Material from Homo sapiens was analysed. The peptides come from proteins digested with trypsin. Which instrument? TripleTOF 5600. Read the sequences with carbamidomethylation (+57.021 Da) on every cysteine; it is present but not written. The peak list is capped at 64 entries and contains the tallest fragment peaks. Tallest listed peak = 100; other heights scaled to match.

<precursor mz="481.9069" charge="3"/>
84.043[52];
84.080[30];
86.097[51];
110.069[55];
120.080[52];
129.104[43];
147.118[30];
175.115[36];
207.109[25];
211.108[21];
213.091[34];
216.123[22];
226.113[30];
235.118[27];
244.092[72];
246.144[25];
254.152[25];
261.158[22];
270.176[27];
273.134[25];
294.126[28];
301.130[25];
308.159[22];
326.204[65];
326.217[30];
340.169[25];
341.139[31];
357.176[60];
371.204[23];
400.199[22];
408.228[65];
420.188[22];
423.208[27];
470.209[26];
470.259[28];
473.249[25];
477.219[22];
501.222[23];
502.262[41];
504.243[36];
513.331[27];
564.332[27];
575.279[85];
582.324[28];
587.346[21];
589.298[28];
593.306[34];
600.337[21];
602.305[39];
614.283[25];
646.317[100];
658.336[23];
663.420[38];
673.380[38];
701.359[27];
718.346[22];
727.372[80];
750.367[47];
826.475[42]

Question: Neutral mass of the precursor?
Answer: The neutral mass is 1442.699 Da, from (m/z − 1.00728) × 3.

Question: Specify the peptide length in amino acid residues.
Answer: Number of residues: 13.

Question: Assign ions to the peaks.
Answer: 261.158: y2, 504.243: y4, 575.279: y5, 646.317: y6, 244.092: b2, 357.176: b3, 470.259: b4, 727.372: b6, 129.104: y1-H2O, 84.080: imm(K-NH3), 86.097: imm(L/I)

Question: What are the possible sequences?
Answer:
#1 DQLIQEAAAENNK (confident)